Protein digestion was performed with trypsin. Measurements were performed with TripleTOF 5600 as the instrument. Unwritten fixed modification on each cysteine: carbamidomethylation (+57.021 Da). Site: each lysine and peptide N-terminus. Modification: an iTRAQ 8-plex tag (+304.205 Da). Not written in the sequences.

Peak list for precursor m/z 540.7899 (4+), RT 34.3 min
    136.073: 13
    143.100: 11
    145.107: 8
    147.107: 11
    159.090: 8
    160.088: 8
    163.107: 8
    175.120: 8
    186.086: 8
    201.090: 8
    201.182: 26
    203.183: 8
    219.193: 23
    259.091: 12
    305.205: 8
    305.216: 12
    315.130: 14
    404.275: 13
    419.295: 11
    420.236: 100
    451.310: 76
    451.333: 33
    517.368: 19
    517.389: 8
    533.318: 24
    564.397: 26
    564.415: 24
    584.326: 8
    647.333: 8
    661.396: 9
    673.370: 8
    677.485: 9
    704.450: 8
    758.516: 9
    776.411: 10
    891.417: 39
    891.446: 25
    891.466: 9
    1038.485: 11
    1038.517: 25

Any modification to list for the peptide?
No modification to report.

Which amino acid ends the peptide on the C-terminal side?
The residue is lysine (K).

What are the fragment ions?
y1 451.310, y2 564.397, y3 677.485, b1 420.236, b2 533.318, b4 776.411, b5 891.446, b6 1038.517, internal-GGA 186.086, internal-GGAE 315.130

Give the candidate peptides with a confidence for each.
DLQDDFMGGAEIIK
Conf.: 99%

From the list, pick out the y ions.
y1, y2 and y3.

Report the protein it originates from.
Tr-type G domain-containing protein (Ahy_B08g090368, A0A444Y035), residues 547 to 560.

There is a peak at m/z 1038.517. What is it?
m/z 1038.517: b6, the first 6 residues (DLQDDF), charge 1+.